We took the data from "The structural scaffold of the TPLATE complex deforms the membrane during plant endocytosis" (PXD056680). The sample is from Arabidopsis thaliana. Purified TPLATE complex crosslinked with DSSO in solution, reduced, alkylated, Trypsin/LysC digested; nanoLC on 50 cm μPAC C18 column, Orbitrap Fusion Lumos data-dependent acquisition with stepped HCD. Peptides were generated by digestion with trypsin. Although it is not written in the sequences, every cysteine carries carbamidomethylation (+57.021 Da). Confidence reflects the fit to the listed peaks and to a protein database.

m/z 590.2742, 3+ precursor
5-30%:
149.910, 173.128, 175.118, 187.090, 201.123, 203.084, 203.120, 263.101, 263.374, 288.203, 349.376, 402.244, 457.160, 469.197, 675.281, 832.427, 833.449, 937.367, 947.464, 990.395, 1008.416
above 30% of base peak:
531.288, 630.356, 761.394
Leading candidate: VTESEEFDAMVENLR (0.99)
Mods: none | Formula: C74H117N19O29S | Monoisotopic mass: 1767.7985 Da | Error: +1.3 ppm | Share of listed intensity explained: 87% | Measured neutral mass: 1767.801 Da
Explained peaks: 173.13 (a2); 175.12 (y1); 201.12 (b2); 203.08 (int(AM)); 263.10 (int(FD)); 288.20 (y2); 402.24 (y3); 531.29 (y4); 630.36 (y5); 675.28 (b6); 761.39 (y6); 832.43 (y7); 937.37 (b8); 947.46 (y8); 990.40 (b9-H2O); 1008.42 (b9)